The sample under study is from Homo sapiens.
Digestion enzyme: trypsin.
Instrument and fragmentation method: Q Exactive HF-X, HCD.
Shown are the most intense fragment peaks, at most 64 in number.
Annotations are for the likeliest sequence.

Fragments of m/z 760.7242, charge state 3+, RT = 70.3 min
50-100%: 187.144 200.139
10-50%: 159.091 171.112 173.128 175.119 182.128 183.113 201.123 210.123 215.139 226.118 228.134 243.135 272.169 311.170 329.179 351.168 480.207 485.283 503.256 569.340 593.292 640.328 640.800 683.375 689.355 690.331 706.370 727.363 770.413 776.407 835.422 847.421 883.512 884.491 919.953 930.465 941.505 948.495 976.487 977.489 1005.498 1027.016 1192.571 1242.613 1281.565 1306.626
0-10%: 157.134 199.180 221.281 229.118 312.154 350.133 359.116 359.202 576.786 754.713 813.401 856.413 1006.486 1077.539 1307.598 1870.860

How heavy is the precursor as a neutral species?
2279.151 Da, obtained as 3 × (m/z − 1.00728).

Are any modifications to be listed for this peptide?
The answer is no.

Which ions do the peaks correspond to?
* 175.12 = y1
* 200.14 = a2
* 210.12 = b2-H2O
* 228.13 = b2
* 272.17 = y2
* 311.17 = b3-H2O
* 312.15 = b3-NH3
* 329.18 = b3
* 359.20 = y3
* 569.34 = y5
* 640.80 = b12-H2O++
* 683.38 = y6
* 690.33 = b13-H2O++
* 754.71 = prec-H2O+++
* 770.41 = y7
* 847.42 = b16-H2O++
* 856.41 = b16++
* 883.51 = y8
* 919.95 = y17++
* 976.49 = y18++
* 1027.02 = y19++
* 1281.57 = b12-NH3

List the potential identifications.
QVTLGAFGHEEEVISNPLSPR [99%]
Probably co-isolated: TLNDELEIIEGM[Oxidation]K, charge 2, m/z 760.88; its peaks: b2 215.14, y3 351.17, y4 480.21, y5 593.29, y7 835.42, y9 1077.54, y10 1192.57